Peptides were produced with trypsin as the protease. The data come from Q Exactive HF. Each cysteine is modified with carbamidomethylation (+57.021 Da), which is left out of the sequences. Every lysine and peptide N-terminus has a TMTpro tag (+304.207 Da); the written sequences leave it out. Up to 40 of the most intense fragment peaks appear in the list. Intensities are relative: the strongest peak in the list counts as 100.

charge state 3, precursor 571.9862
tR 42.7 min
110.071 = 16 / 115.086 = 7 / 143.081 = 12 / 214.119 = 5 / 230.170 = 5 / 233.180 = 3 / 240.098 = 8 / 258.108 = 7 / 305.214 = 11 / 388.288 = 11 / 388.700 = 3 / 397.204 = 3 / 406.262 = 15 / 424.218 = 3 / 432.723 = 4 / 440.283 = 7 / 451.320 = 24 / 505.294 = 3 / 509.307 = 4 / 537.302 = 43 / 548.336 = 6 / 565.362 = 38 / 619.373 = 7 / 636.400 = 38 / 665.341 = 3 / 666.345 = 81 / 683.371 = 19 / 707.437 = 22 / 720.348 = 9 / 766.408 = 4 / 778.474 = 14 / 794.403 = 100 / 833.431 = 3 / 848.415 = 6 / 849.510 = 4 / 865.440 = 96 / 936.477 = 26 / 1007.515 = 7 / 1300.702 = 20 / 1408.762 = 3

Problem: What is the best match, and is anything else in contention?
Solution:
  TMEQAAAAANK 99%

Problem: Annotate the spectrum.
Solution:
- y1, 451.320
- y2, 565.362
- y3, 636.400
- y4, 707.437
- y5, 778.474
- y6, 849.510
- b1, 406.262
- b2, 537.302
- b3, 666.345
- b4, 794.403
- b5, 865.440
- b6, 936.477
- b7, 1007.515
- y2-17, 548.336
- y3-17, 619.373
- b5-17, 848.415
- a2, 509.307
- a4, 766.408
- int(AA-28), 115.086
- int(AA), 143.081
- int(AAA), 214.119
- int(EQ-18), 240.098
- int(EQ), 258.108
- intact tag, 305.214

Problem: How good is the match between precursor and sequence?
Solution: The error is -0.5 ppm relative to the theoretical m/z of 571.9865.

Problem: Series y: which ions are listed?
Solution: y1, y2, y3, y4, y5 and y6.

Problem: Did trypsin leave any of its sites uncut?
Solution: Missed cleavages: none.

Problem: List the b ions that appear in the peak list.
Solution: b1, b2, b3, b4, b5, b6 and b7.